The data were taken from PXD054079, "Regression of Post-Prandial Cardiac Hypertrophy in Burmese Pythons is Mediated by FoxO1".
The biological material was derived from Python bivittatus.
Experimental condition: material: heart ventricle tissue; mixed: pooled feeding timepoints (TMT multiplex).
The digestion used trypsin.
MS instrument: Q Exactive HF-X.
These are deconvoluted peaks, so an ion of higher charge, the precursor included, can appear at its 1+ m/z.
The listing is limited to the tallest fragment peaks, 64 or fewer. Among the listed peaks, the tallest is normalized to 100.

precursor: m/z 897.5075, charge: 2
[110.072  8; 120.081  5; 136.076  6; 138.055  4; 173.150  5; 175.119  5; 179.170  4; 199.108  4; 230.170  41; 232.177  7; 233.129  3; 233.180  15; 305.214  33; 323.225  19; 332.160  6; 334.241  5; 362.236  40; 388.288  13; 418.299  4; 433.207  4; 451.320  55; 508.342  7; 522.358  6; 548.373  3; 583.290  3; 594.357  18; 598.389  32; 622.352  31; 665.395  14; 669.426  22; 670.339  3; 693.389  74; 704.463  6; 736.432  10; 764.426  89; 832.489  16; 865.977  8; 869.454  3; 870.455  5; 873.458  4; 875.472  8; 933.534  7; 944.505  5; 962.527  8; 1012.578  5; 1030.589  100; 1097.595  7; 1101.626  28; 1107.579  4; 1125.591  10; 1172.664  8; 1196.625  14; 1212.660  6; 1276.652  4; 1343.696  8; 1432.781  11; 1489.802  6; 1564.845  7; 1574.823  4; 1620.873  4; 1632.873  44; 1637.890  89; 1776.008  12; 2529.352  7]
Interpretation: [+304.2071]-GPYAAPTYAFK[+304.2071]
Certainty: 0.99
Runners-up: none found
Theoretical neutral mass: 1793.0009 Da | Intensity explained: 64% | Bond coverage: 9 of 10 | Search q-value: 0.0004 | Taxon: Python bivittatus | Neutral mass: 1793.000 Da | Residues whose order the peaks leave open: P2-Y3
Peak identities:
mz,ion
120.081,immonium F
136.076,immonium Y
199.108,int. PT
305.214,tag ion
332.160,int. PYA
334.241,a1
362.236,b1
433.207,int. APTY
451.320,y1
594.357,a3
598.389,y2
622.352,b3
665.395,a4
669.426,y3
693.389,b4
736.432,a5
764.426,b5
832.489,y4
933.534,y5
962.527,b7
1012.578,y6-H2O
1030.589,y6
1097.595,a8
1101.626,y7
1107.579,b8-H2O
1125.591,b8
1172.664,y8
1196.625,b9
1343.696,b10
1432.781,y10